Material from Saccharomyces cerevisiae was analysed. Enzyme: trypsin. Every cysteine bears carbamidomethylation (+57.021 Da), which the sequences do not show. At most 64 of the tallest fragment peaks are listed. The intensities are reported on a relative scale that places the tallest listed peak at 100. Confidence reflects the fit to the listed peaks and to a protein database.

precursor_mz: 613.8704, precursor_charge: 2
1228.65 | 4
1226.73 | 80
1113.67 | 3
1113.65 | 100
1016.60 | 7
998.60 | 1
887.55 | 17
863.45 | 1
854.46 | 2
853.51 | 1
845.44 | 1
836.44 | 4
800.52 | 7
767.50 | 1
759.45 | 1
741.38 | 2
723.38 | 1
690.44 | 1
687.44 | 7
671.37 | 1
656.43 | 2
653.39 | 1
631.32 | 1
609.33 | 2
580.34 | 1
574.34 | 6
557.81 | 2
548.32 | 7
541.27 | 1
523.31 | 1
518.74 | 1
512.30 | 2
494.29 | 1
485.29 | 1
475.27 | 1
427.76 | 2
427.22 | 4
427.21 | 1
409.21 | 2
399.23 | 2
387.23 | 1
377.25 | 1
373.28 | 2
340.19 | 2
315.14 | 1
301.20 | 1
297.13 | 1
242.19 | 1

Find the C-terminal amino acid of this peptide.
Lysine, symbol K.

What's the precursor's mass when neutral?
Subtract 1.00728 from the m/z and multiply the result by 2: 1225.726 Da.

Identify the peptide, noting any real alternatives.
IPESLINSLIK, probability 99%

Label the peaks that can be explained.
340.19 is b3, 373.28 is y3, 399.23 is a4, 409.21 is b4-H2O, 427.22 is b4, 548.32 is y10-H2O++, 574.34 is y5, 653.39 is b6, 687.44 is y6, 800.52 is y7, 836.44 is b8-H2O, 854.46 is b8, 887.55 is y8, 998.60 is y9-H2O, 1016.60 is y9, 1113.65 is y10, 1226.73 is precursor

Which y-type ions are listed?
y3, y5, y6, y7, y8, y9 and y10.

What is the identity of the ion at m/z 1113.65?
That's y10 at m/z 1113.65, in other words the last 10 residues (PESLINSLIK), charge 1+.

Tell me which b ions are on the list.
b3, b4, b6 and b8.

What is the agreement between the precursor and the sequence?
Compared with the calculated m/z (613.8714), the error amounts to -1.6 ppm.